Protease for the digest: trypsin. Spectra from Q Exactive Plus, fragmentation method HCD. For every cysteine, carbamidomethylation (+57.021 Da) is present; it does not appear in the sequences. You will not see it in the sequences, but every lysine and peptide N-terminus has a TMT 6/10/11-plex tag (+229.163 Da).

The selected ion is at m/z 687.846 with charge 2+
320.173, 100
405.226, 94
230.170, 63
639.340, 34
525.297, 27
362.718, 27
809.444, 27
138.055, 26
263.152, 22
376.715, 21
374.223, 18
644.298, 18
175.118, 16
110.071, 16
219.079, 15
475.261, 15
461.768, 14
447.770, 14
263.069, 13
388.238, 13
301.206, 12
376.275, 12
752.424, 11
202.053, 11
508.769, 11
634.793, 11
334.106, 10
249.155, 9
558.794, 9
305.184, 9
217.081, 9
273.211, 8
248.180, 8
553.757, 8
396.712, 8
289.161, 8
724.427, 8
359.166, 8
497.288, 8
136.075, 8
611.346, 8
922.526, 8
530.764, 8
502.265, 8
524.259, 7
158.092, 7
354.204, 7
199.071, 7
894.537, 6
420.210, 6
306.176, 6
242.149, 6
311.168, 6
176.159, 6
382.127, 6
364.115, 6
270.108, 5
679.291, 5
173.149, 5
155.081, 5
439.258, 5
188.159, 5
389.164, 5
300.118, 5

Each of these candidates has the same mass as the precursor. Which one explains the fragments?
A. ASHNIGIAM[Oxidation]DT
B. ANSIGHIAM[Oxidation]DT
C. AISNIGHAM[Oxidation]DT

(A)
Matched fragment ions of the b and y series: 12 for A, 7 for B and 5 for C.

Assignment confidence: 0.99
Matched peaks:
- b6^2+, 405.226
- tag ion, 230.170
- b4, 639.340
- b3, 525.297
- b6, 809.444
- b5^2+, 376.715
- immonium H, 110.071
- b7^2+, 461.768
- b2, 388.238
- b1, 301.206
- b5, 752.424
- internal-AM[Oxidation]D, 334.106
- y2-H2O, 217.081
- a1, 273.211
- b6-NH3^2+, 396.712
- a5, 724.427
- b8^2+, 497.288
- a4, 611.346
- b7, 922.526
- a7, 894.537
- internal-GIA, 242.149
- y3, 382.127
- y3-H2O, 364.115
- y4-CH4SO, 389.164